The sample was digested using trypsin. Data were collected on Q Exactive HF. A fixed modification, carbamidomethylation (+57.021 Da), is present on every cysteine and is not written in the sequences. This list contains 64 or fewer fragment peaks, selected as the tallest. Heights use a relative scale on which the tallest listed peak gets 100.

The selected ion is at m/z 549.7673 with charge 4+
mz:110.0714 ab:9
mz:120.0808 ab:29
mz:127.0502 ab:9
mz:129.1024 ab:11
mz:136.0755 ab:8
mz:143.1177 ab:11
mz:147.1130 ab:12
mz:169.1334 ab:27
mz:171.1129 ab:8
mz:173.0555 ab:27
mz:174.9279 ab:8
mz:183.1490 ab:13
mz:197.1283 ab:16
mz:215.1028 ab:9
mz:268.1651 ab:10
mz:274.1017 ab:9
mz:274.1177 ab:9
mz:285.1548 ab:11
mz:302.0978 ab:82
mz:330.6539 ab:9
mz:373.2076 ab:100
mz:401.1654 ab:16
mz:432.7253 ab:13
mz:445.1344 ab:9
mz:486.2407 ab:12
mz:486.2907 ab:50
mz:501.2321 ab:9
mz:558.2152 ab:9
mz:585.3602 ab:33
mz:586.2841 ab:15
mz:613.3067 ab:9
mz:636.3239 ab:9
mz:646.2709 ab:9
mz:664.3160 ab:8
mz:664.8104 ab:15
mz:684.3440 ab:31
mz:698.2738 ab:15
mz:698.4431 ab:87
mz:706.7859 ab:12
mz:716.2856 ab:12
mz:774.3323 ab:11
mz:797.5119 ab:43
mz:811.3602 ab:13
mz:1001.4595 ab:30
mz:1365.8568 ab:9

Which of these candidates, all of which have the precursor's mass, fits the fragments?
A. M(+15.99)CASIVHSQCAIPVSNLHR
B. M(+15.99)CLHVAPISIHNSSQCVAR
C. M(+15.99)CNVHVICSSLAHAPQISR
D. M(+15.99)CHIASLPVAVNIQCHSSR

D, M(+15.99)CHIASLPVAVNIQCHSSR. Number of matched b and y ions: 0 for A, 2 for B, 0 for C and 10 for D.

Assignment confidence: very high
Peaks accounted for: {"684.3440": "y12++", "1001.4595": "y8", "698.2738": "b6-H2O", "586.2841": "y10++", "811.3602": "b7-H2O", "486.2407": "y4", "716.2856": "b6", "285.1548": "AVN internal", "774.3323": "y6", "268.1651": "PVA internal", "501.2321": "y8++", "646.2709": "y5", "445.1344": "b3", "110.0714": "imm H", "558.2152": "b4"}